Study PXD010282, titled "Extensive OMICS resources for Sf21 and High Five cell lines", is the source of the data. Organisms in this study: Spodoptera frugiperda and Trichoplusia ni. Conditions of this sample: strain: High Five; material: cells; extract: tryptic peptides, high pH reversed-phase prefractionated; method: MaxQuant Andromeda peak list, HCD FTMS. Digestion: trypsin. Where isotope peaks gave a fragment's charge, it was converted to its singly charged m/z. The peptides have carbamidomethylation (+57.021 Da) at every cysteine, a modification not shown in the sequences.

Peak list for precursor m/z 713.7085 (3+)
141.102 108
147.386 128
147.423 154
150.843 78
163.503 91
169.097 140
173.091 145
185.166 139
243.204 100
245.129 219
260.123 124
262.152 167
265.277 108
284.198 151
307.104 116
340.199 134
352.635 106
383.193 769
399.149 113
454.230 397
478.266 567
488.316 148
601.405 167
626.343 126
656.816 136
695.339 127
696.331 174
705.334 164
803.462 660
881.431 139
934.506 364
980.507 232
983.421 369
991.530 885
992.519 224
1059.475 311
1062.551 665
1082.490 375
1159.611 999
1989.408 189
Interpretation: VLAVQDPADAPAGMSDILLSR
Probability: 99%
PTMs: none; Theoretical neutral mass: 2138.1042 Da; Precursor error: -0.2 ppm; Explained intensity: 50%; Bonds covered: 10 of 20; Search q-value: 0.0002; Protein: Spermatogenesis-associated protein 20 isoform X1 (LOC113491897, A0A7E5V9G1); Residues: 763-783; Species: Trichoplusia ni; Measured neutral mass: 2138.104 Da; Stretches of unproven order: V1-A3, V4-D6, P7-A10, S15-D16, S20-R21
Labelled peaks: 262.152 y2; 488.316 y4; 601.405 y5; 803.462 y7; 934.506 y8; 991.530 y9; 1062.551 y10; 1159.611 y11; 284.198 b3; 626.343 b6; 980.507 b10; 245.129 y2-NH3; 185.166 a2; 141.102 PA-CO internal; 169.097 PA internal; 399.149 DPAD internal